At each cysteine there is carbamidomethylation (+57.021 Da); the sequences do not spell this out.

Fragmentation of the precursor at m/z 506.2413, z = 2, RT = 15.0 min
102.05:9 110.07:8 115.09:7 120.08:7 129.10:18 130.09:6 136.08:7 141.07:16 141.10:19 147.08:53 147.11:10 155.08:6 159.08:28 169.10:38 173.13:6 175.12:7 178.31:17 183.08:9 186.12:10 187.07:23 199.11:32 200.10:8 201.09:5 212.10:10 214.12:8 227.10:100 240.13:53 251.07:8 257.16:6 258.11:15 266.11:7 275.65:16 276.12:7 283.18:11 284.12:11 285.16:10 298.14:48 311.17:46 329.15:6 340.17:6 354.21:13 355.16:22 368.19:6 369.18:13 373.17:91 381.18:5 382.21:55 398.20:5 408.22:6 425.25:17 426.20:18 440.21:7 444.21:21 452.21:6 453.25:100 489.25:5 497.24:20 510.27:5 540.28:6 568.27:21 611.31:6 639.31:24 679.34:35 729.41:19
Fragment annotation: 102.05 (imm E), 147.08 (y2), 159.08 (a2), 187.07 (b2), 214.12 (AAA internal), 240.13 (PAA internal), 258.11 (y3-H2O), 266.11 (b3-H2O), 276.12 (y3), 284.12 (b3), 285.16 (AAAA internal), 298.14 (EPA internal), 311.17 (PAAA internal), 355.16 (b4), 369.18 (EPAA internal), 373.17 (y4), 382.21 (PAAAA internal), 398.20 (a5), 426.20 (b5), 444.21 (y5), 453.25 (PAAAAA internal), 497.24 (b6), 540.28 (a7), 568.27 (b7), 611.31 (a8), 639.31 (b8)
Match: GEPAAAAAPEAG
Posterior probability: 99%
Chemical formula: C42H66N12O17 | Monoisotopic mass: 1010.4669 Da | Error: +1.1 ppm | Matched intensity: 58% | Bonds covered: 9 of 11 | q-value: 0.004 | From protein: Myristoylated alanine-rich C-kinase substrate (MARCKS, P29966) | Location: 88-99 | Organism: Homo sapiens | Cleavage: one end was not made by the enzyme | Stretches of unproven order: G1-E2, A11-G12

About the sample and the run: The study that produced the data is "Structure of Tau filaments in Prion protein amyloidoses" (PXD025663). The sample material stems from Homo sapiens. Sarkosyl-insoluble Tau from frontal cortex grey matter; urea denaturation, TCEP/chloroacetamide, trypsin/Lys-C digestion, Sep-Pak cleanup; 90 min nanoLC on 25 cm EasySpray C18, Orbitrap Fusion Lumos DDA with CID or EThcD/HCD decision tree. Sample conditions: material: frontal cortex; clinical group: Alzheimer disease; extract: sarkosyl-insoluble Tau fraction. Digested with trypsin. Peptides were fragmented with HCD and the spectra were recorded on Orbitrap Fusion Lumos.